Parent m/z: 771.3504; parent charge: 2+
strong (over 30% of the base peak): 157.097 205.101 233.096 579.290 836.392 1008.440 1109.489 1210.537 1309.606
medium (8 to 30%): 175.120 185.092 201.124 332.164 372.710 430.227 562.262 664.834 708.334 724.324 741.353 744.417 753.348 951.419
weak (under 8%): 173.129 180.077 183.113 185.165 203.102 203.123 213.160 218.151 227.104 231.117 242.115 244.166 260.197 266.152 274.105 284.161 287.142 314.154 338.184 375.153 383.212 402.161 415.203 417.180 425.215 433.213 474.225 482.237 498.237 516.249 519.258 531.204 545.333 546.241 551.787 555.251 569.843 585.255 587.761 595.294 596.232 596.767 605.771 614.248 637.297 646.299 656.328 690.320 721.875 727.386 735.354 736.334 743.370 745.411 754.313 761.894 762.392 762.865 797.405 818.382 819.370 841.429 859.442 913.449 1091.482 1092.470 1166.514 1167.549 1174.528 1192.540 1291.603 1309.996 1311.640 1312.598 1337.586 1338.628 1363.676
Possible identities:
1) TMVTTGDQEPGSYR (prob. 0.99)
Mods: none
Chemical formula: C63H100N18O25S
Calculated mass: 1540.6828 Da
Precursor mass error: +2.3 ppm
Matched intensity: 70%
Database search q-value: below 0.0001
Protein match: FERM domain-containing protein (A0A8R2M5C9)
Observed mass: 1540.686 Da
Fragment matches: 233.096 [b2]; 1210.537 [y11]; 205.101 [a2]; 579.290 [y5]; 1008.440 [y9]; 1109.489 [y10]; 836.392 [y7]; 1309.606 [y12]; 175.120 [y1]; 332.164 [b3]; 708.334 [y6]; 951.419 [y8]; 201.124 [internal VT]; 562.262 [y5-NH3]; 185.092 [internal TT-H2O]; 173.129 [internal VT-CO]; 819.370 [y7-NH3]; 433.213 [b4]; 338.184 [y2]; 415.203 [b4-H2O]; 183.113 [internal VT-H2O]; 482.237 [y4]; 516.249 [b5-H2O]; 818.382 [y7-H2O]; 375.153 [internal TTGD]; 227.104 [internal EP]; 555.251 [y10²⁺]; 203.123 [internal MV-CO]; 203.102 [internal TT]; 1091.482 [y10-H2O]; 274.105 [internal TGD]; 242.115 [internal PGS]; 402.161 [internal TGDQ]; 314.154 [b3-H2O]; 646.299 [y12-H2O²⁺]; 596.767 [y11-H2O²⁺]; 1092.470 [y10-NH3]; 1291.603 [y12-H2O]; 690.320 [y6-H2O]; 605.771 [y11²⁺]; 231.117 [internal MV]; 425.215 [y3]; 546.241 [y10-H2O²⁺]

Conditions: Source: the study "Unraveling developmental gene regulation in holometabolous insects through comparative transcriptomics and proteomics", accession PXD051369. The sample under study is from Bombyx mori. The sample: material: whole animal; time: pupa, day 3 post-pupation; stage: pupa. The proteins were cleaved with trypsin. The peptide ions were fragmented by HCD; the mass spectrometer was Orbitrap Exploris 480.